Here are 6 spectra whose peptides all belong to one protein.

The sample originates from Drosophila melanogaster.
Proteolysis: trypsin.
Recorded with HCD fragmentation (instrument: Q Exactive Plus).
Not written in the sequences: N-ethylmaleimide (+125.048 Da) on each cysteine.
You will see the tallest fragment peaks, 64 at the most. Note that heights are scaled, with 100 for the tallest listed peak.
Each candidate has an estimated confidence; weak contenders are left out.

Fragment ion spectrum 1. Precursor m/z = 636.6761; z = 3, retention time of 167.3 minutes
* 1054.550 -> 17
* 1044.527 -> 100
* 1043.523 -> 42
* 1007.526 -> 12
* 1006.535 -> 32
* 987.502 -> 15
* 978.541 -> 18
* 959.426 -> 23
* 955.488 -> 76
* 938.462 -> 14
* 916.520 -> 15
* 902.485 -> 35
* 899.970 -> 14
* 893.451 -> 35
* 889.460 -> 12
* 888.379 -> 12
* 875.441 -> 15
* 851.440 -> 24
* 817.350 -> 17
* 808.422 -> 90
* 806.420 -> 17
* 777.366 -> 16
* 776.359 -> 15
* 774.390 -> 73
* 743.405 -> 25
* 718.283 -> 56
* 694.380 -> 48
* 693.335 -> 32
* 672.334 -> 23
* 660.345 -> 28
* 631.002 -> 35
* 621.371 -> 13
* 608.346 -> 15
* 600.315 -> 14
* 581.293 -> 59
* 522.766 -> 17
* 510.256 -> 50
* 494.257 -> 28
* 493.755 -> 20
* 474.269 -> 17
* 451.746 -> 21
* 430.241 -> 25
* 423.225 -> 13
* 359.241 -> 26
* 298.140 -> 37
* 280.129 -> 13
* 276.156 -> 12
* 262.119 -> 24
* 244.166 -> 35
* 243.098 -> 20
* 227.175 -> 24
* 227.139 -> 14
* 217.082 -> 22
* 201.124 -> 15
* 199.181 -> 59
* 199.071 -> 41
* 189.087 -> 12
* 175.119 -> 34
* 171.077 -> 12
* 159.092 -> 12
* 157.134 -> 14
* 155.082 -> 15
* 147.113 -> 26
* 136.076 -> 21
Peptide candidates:
1. RFPYELSIKNWDAIR, confident
Explained peaks: imm Y = 136.076 | imm W = 159.092 | y1 = 175.119 | y3 = 359.241 | y7^2+ = 451.746 | y4 = 474.269 | y10^2+ = 608.346 | precursor-17^3+ = 631.002 | y5 = 660.345 | b5 = 693.335 | y6 = 774.390 | b6 = 806.420 | b7-18 = 875.441 | b7 = 893.451 | y7 = 902.485 | a8 = 978.541 | b8 = 1006.535

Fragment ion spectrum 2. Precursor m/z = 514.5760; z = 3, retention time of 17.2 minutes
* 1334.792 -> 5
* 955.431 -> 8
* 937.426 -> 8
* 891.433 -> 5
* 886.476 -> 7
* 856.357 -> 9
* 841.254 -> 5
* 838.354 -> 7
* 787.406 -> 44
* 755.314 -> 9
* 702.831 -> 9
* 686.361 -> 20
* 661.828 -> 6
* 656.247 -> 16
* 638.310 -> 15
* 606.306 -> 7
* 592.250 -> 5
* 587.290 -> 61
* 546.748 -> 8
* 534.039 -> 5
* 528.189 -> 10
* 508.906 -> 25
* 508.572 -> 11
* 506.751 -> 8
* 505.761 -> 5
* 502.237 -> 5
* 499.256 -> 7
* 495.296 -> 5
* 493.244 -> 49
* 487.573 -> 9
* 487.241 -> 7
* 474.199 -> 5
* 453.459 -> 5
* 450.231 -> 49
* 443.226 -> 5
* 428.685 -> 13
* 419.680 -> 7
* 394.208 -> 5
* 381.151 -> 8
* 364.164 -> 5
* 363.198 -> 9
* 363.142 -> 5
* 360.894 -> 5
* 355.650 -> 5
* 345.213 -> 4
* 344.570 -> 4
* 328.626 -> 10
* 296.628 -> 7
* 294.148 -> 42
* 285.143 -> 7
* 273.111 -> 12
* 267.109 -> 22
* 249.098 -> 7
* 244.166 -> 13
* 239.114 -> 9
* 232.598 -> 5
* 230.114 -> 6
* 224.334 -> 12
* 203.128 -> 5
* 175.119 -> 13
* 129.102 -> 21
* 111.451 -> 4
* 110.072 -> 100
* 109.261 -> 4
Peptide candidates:
1. HENM(+15.99)QVTVHSSTR, confident
Explained peaks: imm H = 110.072 | y1 = 175.119 | a2 = 239.114 | b2-18 = 249.098 | b2 = 267.109 | y5-18^2+ = 285.143 | y5^2+ = 294.148 | b5^2+ = 328.626 | b3-18 = 363.142 | y3 = 363.198 | b3 = 381.151 | y7^2+ = 394.208 | b7-18^2+ = 419.680 | b7^2+ = 428.685 | y4 = 450.231 | precursor-64^3+ = 493.244 | y9-17^2+ = 499.256 | precursor-18^3+ = 508.572 | b4 = 528.189 | b9^2+ = 546.748 | y5 = 587.290 | b5-64 = 592.250 | y11-64^2+ = 606.306 | y11^2+ = 638.310 | b5 = 656.247 | y6 = 686.361 | y12^2+ = 702.831 | b6 = 755.314 | y7 = 787.406 | b7-18 = 838.354 | b7 = 856.357 | y8 = 886.476 | b8-64 = 891.433 | b8-18 = 937.426 | b8 = 955.431

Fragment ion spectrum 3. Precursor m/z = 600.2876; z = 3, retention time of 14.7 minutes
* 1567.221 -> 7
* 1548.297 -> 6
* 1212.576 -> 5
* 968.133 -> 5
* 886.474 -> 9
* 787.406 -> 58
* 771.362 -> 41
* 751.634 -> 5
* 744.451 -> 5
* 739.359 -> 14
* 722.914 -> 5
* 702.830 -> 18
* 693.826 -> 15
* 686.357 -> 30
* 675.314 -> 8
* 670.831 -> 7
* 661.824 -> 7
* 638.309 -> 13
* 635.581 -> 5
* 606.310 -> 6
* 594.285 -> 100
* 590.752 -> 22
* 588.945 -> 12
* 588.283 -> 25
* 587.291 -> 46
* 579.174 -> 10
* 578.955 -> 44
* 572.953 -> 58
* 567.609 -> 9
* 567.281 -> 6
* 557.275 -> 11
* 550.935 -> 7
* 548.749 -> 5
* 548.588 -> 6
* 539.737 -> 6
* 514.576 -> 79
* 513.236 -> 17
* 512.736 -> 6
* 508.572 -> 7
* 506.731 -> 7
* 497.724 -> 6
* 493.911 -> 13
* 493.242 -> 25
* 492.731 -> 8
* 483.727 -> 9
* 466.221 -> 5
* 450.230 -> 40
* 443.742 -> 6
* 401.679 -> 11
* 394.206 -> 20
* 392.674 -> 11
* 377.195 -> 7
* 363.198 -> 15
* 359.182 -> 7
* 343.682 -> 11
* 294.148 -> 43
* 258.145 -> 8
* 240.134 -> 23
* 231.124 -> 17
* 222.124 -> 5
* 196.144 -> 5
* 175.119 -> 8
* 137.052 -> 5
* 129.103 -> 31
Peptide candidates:
1. EKHENM(+15.99)QVTVHSSTR, confident
Explained peaks: y1 = 175.119 | b2-18 = 240.134 | b2 = 258.145 | y5^2+ = 294.148 | y6^2+ = 343.682 | y3 = 363.198 | b3-18 = 377.195 | y7^2+ = 394.206 | y8^2+ = 443.742 | y4 = 450.230 | b8-18^2+ = 497.724 | b8^2+ = 506.731 | y13^3+ = 514.576 | y14^3+ = 557.275 | precursor-64^3+ = 578.955 | y5 = 587.291 | precursor-18^3+ = 594.285 | y11-64^2+ = 606.310 | y11^2+ = 638.309 | y12-64^2+ = 670.831 | b11^2+ = 675.314 | y6 = 686.357 | y12-18^2+ = 693.826 | y12^2+ = 702.830 | y13-64^2+ = 739.359 | y13^2+ = 771.362 | y7 = 787.406 | y8 = 886.474 | b10 = 1212.576

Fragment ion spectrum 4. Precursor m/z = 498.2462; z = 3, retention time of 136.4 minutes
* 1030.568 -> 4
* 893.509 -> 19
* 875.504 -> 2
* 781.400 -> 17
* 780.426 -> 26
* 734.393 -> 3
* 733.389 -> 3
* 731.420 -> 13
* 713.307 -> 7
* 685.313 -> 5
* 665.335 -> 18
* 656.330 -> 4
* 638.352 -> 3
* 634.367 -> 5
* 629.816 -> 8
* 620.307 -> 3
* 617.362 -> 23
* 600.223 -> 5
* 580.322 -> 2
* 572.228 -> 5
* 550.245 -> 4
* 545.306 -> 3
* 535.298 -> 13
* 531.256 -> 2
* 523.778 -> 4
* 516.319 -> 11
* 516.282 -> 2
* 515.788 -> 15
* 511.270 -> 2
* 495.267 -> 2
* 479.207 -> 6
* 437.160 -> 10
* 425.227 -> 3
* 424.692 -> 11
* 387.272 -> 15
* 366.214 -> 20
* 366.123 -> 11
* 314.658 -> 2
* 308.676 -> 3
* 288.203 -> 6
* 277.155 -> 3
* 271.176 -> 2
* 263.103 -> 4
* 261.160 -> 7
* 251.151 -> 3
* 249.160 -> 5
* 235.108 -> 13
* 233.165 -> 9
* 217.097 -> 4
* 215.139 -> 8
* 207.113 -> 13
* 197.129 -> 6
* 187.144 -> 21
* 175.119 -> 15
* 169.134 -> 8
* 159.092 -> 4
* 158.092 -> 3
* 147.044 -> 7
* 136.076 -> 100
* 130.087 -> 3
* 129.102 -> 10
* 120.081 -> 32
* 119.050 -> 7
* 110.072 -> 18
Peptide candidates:
1. YACHLYTEVLR, confident
Explained peaks: imm H = 110.072 | imm Y = 136.076 | y1-17 = 158.092 | y1 = 175.119 | a2 = 207.113 | b2-18 = 217.097 | b2 = 235.108 | int(LY-28) = 249.160 | int(HL) = 251.151 | y2-17 = 271.176 | int(LY) = 277.155 | y2 = 288.203 | int(CH) = 366.123 | y3 = 387.272 | int(ACH) = 437.160 | int(CHL) = 479.207 | y8^2+ = 515.788 | y4 = 516.319 | int(ACHL) = 550.245 | a4 = 572.228 | b4 = 600.223 | y5 = 617.362 | y9^2+ = 629.816 | y10-18^2+ = 656.330 | y10^2+ = 665.335 | a5 = 685.313 | b5 = 713.307 | y6 = 780.426 | y7-18 = 875.504 | y7 = 893.509 | y8 = 1030.568

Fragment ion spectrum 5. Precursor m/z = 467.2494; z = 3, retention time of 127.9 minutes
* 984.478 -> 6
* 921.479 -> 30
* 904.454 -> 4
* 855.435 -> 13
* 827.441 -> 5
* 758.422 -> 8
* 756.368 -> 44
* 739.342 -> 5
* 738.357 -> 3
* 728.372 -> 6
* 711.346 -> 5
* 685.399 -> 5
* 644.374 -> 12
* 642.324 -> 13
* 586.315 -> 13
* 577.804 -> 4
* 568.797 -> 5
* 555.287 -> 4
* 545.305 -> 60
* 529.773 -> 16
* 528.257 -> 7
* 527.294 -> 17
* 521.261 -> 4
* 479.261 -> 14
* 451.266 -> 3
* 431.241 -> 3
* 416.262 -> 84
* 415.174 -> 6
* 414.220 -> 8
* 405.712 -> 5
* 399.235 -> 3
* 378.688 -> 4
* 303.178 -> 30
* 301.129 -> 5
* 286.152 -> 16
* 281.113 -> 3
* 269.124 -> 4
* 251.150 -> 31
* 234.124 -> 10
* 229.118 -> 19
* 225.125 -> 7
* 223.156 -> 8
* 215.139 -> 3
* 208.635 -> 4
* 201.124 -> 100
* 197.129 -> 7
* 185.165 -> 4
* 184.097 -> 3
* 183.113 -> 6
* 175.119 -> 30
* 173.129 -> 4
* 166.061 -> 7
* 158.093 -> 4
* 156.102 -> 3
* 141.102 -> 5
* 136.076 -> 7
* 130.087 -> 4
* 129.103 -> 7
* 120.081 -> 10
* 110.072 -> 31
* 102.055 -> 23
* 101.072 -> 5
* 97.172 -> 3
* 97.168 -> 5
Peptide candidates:
1. DLLHYNVEIQR, confident
Explained peaks: imm Q = 101.072 | imm E = 102.055 | imm H = 110.072 | imm Y = 136.076 | y1-17 = 158.093 | y1 = 175.119 | a2 = 201.124 | y3^2+ = 208.635 | int(LH-28) = 223.156 | b2 = 229.118 | int(LH) = 251.150 | y2-17 = 286.152 | int(HY) = 301.129 | y2 = 303.178 | b6^2+ = 378.688 | y3-17 = 399.235 | int(HYN) = 415.174 | y3 = 416.262 | a4 = 451.266 | b4 = 479.261 | y8-17^2+ = 521.261 | y4-18 = 527.294 | int(LHYN) = 528.257 | y8^2+ = 529.773 | y4 = 545.305 | y9-17^2+ = 577.804 | y9^2+ = 586.315 | b5 = 642.324 | y5 = 644.374 | a6 = 728.372 | b6-18 = 738.357 | b6-17 = 739.342 | b6 = 756.368 | y6 = 758.422 | a7 = 827.441 | b7 = 855.435 | y7-17 = 904.454 | y7 = 921.479 | b8 = 984.478

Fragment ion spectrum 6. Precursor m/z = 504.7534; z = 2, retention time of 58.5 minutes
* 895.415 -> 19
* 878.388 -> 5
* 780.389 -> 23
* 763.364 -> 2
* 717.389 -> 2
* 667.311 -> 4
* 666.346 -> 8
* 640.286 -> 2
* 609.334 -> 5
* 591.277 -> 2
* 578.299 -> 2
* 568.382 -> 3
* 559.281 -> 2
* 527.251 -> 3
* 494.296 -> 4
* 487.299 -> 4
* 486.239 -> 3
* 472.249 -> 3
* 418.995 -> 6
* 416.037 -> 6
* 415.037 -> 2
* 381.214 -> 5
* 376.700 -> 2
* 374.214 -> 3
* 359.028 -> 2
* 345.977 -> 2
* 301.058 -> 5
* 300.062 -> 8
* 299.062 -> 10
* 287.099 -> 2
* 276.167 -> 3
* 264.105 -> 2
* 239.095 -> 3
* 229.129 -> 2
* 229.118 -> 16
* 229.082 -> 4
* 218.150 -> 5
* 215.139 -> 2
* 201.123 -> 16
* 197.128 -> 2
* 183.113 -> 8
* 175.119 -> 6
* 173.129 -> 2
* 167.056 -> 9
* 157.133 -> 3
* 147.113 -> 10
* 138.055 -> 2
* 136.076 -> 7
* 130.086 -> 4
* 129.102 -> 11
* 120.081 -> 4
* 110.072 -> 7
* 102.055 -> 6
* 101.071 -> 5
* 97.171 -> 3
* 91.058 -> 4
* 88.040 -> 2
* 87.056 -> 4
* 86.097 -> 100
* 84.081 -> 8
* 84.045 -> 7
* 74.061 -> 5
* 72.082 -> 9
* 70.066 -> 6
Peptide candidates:
1. LDNGDLYAK, confident
Explained peaks: imm K-17 = 84.081 | imm L/I = 86.097 | imm N = 87.056 | imm D = 88.040 | y1-18 = 129.102 | y1-17 = 130.086 | imm Y = 136.076 | y1 = 147.113 | a2 = 201.123 | y2 = 218.150 | b2 = 229.118 | int(DNG) = 287.099 | y3 = 381.214 | y4 = 494.296 | y6 = 666.346 | y7-17 = 763.364 | y7 = 780.389 | y8-17 = 878.388 | y8 = 895.415

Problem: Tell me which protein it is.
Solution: E3 ubiquitin-protein ligase listerin (Ltn1, Q9VW09).